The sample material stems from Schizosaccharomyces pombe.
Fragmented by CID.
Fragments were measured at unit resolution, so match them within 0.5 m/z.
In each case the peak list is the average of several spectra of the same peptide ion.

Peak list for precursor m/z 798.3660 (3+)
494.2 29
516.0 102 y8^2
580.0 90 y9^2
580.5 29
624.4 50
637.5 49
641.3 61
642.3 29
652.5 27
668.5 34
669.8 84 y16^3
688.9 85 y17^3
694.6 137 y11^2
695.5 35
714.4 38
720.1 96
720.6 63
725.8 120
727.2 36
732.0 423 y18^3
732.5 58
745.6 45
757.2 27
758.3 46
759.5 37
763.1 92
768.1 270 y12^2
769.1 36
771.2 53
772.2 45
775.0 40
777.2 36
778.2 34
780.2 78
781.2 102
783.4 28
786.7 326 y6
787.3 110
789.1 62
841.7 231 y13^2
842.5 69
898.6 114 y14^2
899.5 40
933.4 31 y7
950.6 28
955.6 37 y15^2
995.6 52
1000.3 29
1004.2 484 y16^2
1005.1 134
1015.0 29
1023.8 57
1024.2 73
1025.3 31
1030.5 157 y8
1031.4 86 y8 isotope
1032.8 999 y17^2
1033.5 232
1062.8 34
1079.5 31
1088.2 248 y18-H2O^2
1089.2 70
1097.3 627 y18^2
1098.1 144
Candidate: AEEGPNNFFNDKPFSQNYFK 0.99
Mods: none
Molecular formula: C110H149N27O34
Source protein: Probable pre-mRNA-splicing factor ATP-dependent RNA helicase prp43 (prp43, O42945)
Position in protein: 48-67
Residues whose order the peaks leave open: A1-E2, N10-D11, S15-K20